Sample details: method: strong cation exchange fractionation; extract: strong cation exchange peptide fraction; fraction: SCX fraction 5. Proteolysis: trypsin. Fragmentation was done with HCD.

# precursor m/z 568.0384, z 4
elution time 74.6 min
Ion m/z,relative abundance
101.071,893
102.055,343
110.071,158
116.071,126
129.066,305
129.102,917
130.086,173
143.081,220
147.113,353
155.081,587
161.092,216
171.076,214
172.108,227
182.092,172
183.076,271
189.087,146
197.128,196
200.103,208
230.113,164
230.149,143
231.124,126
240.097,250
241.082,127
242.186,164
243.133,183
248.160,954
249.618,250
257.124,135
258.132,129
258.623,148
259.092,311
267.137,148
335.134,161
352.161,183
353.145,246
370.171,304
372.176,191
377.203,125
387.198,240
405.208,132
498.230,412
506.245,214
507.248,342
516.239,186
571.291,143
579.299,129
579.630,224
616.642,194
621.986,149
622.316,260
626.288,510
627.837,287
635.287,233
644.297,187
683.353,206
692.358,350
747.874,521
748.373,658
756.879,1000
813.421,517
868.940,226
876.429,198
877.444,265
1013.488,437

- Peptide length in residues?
  Length: 19 residues.

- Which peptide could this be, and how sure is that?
  QASTQQIEELKHQLEEETK
Confidence in the match: secure, 99%
Runners-up: -

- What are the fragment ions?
  756.879 → y12^2+
248.160 → y2
129.102 → y1-H2O
101.071 → a1
748.373 → y6
747.874 → y12-H2O^2+
813.421 → y13^2+
626.288 → b6-H2O
1013.488 → y8
498.230 → b5-H2O
147.113 → y1
692.358 → y11^2+
102.055 → immonium E
507.248 → y8^2+
259.092 → int. EE
370.171 → b4-H2O
627.837 → y10^2+
183.076 → b2-NH3
877.444 → y14^2+
635.287 → y5
172.108 → a2
868.940 → y14-NH3^2+
161.092 → int. ST-CO
506.245 → y4
171.076 → int. ST-H2O
200.103 → b2
683.353 → y11-H2O^2+
876.429 → y7
372.176 → int. IEE
644.297 → b6
516.239 → b5
243.133 → int. IE
130.086 → y1-NH3
182.092 → b2-H2O
242.186 → int. LK
230.113 → int. TQ
110.071 → immonium H
189.087 → int. ST
230.149 → y2-H2O
571.291 → y9^2+
257.124 → int. QQ
241.082 → int. EE-H2O
116.071 → y2-NH3^2+
377.203 → y3

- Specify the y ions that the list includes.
  y1, y2, y3, y4, y5, y6, y7, y8, y9, y10, y11, y12, y13 and y14.